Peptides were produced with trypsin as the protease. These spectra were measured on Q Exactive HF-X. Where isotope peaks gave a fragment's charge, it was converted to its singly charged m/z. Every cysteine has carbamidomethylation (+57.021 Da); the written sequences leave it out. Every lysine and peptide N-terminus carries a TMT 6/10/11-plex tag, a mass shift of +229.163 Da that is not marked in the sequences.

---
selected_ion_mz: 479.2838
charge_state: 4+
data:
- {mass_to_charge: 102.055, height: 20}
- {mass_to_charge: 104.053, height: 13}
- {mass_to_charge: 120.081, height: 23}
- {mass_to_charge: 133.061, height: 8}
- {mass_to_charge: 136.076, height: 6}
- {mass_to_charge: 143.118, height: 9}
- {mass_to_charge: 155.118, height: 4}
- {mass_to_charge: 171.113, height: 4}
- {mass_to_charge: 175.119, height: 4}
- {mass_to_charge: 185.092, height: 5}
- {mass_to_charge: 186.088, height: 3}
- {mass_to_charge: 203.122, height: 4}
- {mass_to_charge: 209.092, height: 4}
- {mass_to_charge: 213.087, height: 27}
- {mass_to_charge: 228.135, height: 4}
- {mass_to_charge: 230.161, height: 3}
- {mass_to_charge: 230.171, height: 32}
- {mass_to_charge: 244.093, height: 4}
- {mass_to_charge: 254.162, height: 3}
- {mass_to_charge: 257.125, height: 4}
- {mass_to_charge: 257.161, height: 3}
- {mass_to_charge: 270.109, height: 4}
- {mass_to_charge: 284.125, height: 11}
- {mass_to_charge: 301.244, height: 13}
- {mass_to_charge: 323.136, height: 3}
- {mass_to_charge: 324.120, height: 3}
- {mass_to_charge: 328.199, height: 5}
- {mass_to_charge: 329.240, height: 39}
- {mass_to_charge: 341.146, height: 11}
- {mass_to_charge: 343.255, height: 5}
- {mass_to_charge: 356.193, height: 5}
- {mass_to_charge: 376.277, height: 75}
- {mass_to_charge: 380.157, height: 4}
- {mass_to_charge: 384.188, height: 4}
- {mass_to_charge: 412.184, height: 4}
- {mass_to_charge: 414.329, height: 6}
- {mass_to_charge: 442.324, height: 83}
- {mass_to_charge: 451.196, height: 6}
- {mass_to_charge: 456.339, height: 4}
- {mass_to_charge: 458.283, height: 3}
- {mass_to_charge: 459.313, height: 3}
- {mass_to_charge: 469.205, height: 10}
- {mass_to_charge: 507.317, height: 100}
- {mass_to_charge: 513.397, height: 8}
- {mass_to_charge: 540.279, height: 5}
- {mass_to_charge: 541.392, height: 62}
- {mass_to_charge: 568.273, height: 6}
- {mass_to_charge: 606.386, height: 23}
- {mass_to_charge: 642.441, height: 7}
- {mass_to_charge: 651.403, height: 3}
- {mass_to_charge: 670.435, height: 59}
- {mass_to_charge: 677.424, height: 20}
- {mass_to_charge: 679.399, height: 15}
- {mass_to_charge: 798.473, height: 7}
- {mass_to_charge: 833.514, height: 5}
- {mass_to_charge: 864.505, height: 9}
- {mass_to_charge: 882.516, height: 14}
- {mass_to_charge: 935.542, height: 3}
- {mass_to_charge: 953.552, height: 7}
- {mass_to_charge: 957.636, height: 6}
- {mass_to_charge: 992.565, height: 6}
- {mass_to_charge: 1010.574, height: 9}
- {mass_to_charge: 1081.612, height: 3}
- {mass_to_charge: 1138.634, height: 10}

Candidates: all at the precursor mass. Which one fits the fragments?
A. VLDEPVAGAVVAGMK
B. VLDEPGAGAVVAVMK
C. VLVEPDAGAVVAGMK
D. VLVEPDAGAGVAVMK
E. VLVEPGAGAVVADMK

VLVEPDAGAGVAVMK, choice D.

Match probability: 99%
Fragment matches: 102.055 (imm(E)), 104.053 (imm(M)), 143.118 (internal VA-CO), 171.113 (internal VA), 185.092 (internal PD-CO), 186.088 (internal GAG), 213.087 (internal PD), 228.135 (internal AGV), 230.171 (tag ion), 244.093 (internal DAG), 254.162 (y2++), 257.125 (internal AGAG), 284.125 (internal PDA), 301.244 (a1), 329.240 (b1), 341.146 (internal PDAG), 376.277 (y1), 412.184 (internal PDAGA), 414.329 (a2), 442.324 (b2), 469.205 (internal PDAGAG), 507.317 (y2), 513.397 (a3), 541.392 (b3), 606.386 (y3), 642.441 (a4), 670.435 (b4), 677.424 (y4), 833.514 (y6), 864.505 (b6-H2O), 882.516 (b6), 935.542 (b7-H2O), 953.552 (b7), 992.565 (b8-H2O), 1010.574 (b8), 1081.612 (b9), 1138.634 (b10)